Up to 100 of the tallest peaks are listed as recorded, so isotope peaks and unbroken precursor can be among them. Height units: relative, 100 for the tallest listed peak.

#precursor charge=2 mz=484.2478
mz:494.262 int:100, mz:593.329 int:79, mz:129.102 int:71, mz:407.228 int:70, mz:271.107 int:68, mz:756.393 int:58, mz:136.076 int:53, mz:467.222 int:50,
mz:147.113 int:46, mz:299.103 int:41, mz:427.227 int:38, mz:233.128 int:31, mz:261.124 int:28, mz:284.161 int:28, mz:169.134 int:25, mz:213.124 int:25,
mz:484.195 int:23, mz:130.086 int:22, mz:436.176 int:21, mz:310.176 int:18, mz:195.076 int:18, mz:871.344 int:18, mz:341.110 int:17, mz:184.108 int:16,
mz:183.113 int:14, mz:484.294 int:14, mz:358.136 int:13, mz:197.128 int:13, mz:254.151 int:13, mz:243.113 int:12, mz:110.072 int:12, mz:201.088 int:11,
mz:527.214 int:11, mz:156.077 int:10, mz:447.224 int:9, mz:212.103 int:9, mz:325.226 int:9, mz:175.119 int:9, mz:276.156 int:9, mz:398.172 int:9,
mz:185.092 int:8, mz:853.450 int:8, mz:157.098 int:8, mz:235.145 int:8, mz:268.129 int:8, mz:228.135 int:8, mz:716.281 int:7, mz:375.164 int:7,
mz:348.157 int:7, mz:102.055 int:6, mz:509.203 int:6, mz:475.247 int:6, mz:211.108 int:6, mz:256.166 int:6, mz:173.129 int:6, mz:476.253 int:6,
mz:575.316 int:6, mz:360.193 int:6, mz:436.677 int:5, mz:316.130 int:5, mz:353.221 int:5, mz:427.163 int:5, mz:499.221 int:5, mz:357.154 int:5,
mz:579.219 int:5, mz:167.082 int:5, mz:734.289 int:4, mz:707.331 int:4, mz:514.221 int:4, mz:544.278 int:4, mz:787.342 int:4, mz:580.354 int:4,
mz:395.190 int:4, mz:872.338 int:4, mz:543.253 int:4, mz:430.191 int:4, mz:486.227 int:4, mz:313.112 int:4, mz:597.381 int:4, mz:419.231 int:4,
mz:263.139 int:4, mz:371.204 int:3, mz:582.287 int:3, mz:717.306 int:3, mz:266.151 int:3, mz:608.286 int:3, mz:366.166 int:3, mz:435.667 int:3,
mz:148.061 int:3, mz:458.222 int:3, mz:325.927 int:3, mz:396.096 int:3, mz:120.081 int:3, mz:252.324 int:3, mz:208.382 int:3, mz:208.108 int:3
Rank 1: NPYVSPYK, very high
Monoisotopic mass: 966.4811 Da
Precursor error: -0.0 ppm
Explained intensity: 57%
Cleavages seen: 7 of 7
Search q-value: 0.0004
From protein: Probable electron transfer flavoprotein-ubiquinone oxidoreductase, mitochondrial (CIR2, Q08822)
Protein positions: 328-335
Organism: Saccharomyces cerevisiae
Measured neutral mass: 966.481 Da
Marked peaks: y1+ = 147.113 | y2+ = 310.176 | y3+ = 407.228 | y4+ = 494.262 | y5+ = 593.329 | y6+ = 756.393 | y7+ = 853.450 | y7++ = 427.227 | b2+ = 212.103 | b3+ = 375.164 | y1-H2O+ = 129.102 | y1-NH3+ = 130.086 | y4-H2O+ = 476.253 | y5-H2O+ = 575.316 | b2-NH3+ = 195.076 | b3-H2O+ = 357.154 | b3-NH3+ = 358.136 | b5-H2O+ = 543.253 | a2+ = 184.108 | precursor-H2O++ = 475.247 | int(SP-CO) = 157.098 | int(SP-H2O) = 167.082 | int(SP) = 185.092 | int(PY-CO) = 233.128 | int(YV-CO) = 235.145 | int(PY) = 261.124 | int(YV) = 263.139 | int(VSP-H2O) = 266.151 | int(VSP) = 284.161 | int(SPY) = 348.157 | int(PYV) = 360.193 | int(PYVS) = 447.224 | int(PYVSP) = 544.278 | imm. Y = 136.076

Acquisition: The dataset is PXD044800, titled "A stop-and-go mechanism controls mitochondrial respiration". Taxon: Saccharomyces cerevisiae. The study asks how assembly of respiratory complex IV and ATP synthase (complex V) is coordinated in yeast mitochondria, identifying the protein Mra1 as a brake on complex IV assembly. Mitochondria from wild-type and knockout yeast were analysed by complexome profiling (blue-native gel slices) and by differential label-free proteomics of triplicate mitochondrial preparations. Sample conditions: material: mitochondria. Digestion protease: trypsin. These spectra were measured on Orbitrap Exploris 480.